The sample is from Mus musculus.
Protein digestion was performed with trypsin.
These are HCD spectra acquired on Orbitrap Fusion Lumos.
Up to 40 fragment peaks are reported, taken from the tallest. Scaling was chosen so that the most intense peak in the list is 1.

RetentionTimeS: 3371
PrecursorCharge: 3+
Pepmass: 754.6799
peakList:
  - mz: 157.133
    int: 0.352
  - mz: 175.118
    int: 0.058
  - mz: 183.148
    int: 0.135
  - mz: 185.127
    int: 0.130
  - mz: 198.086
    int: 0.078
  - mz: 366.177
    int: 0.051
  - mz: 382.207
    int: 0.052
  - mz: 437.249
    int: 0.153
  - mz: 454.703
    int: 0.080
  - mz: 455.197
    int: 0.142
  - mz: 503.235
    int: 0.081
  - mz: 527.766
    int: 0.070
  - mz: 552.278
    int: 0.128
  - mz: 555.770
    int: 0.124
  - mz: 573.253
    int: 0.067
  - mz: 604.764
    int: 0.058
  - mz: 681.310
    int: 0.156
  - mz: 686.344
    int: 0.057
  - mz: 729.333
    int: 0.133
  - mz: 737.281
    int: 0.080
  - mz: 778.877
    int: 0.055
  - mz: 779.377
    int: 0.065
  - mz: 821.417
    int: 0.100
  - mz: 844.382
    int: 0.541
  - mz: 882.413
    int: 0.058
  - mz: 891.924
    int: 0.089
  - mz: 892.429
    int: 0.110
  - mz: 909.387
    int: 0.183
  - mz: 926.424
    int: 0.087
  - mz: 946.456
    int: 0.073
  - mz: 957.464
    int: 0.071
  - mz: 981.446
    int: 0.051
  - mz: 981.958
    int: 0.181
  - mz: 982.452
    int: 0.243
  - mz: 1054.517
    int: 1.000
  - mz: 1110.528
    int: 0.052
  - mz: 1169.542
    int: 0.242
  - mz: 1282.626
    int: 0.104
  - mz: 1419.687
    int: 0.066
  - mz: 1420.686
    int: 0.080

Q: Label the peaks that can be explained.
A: 437.249 (y3); 552.278 (y4); 844.382 (y6); 957.464 (y7); 1054.517 (y8); 527.766 (y8++); 1169.542 (y9); 1282.626 (y10); 1419.687 (y11); 778.877 (y12++); 891.924 (y14++); 185.127 (b2); 382.207 (b4-H3PO4); 882.413 (b8-H3PO4); 1110.528 (b10-H3PO4); 555.770 (b10-H3PO4++); 157.133 (a2); 366.177 (internal HID); 503.235 (internal HHID); 729.333 (internal PEHHID); 779.377 (y12++ isotope); 892.429 (y14++ isotope); 1420.686 (y11 isotope)

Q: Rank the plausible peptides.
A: ALQS(ph)PEHHIDPIYEDRVY
Match probability: 0.99

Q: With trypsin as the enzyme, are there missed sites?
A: n = 1; after R16.